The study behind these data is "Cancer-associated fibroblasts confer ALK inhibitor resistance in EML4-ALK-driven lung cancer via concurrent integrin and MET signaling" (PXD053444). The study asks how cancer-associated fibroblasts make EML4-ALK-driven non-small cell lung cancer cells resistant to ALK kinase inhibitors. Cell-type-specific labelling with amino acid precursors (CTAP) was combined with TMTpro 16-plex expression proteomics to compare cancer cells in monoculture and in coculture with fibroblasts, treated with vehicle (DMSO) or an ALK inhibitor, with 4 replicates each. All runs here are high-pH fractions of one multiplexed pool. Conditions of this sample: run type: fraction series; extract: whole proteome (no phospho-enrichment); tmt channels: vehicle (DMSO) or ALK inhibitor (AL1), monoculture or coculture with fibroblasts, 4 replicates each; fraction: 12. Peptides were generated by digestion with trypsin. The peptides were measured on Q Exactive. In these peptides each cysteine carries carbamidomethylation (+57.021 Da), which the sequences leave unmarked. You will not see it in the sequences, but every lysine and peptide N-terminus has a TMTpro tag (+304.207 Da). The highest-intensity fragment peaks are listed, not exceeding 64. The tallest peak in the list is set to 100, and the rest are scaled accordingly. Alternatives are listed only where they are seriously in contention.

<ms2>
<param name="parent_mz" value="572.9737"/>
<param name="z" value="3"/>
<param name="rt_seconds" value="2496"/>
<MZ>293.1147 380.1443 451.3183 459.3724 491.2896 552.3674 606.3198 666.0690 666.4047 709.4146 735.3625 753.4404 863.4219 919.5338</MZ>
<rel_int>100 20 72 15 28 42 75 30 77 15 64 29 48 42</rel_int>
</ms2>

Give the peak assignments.
451.3183 y1
552.3674 y2
666.4047 y3
753.4404 y4
491.2896 b1
606.3198 b2
735.3625 b3
863.4219 b4

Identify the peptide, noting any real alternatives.
WDEQTSNTK
ID confidence: 99%
Runners-up: nothing close

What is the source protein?
U4/U6 small nuclear ribonucleoprotein Prp3 (PRPF3, O43395), residues 604 to 612.

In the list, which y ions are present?
y1, y2, y3 and y4.